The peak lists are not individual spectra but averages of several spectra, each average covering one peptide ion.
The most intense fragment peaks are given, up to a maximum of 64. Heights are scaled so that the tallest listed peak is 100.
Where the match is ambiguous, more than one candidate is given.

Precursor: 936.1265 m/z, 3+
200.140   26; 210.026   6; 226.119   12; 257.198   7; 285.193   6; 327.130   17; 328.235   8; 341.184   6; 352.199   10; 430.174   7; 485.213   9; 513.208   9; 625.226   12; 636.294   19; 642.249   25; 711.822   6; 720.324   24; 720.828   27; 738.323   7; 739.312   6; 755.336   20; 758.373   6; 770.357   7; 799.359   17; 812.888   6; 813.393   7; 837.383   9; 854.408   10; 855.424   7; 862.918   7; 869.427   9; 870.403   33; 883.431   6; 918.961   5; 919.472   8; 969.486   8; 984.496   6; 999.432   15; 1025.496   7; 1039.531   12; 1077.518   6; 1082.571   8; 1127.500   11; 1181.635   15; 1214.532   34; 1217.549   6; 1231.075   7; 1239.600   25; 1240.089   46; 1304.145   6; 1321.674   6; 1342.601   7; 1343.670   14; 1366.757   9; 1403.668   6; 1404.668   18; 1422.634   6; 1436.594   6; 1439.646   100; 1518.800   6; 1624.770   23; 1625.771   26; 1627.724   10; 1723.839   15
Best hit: AKKPDN[+0.9840]WEIVGKPQSQEAYGC[+57.0215]MLR (near certain)
Elemental formula: C122H192N34O38S2 | Share of listed intensity explained: 60% | Bonds covered: 13 of 23 | Species: Escherichia coli
Interpreted peaks: 1439.646 = y12; 1240.089 = y21^2; 1214.532 = y10; 870.403 = y7; 720.828 = y12^2+i; 200.140 = b2; 1625.771 = y14+i; 720.324 = y12^2; 1624.770 = y14; 636.294 = y5; 799.359 = y6; 1723.839 = y15; 999.432 = y8; 226.119 = internal-PQ; 1127.500 = y9; 919.472 = y16^2+i; 328.235 = b3; 1342.601 = y11; 813.393 = y14^2+i; 257.198 = internal-KK; 1231.075 = y21-18^2; 285.193 = internal-VGK; 1422.634 = y12-17; 1304.145 = y22^2; 711.822 = y12-17^2; 1077.518 = b19-17^2; 341.184 = internal-KPD; 812.888 = y14^2; 918.961 = y16^2

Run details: The sample analysed here came from Escherichia coli. Precursors were fragmented using HCD.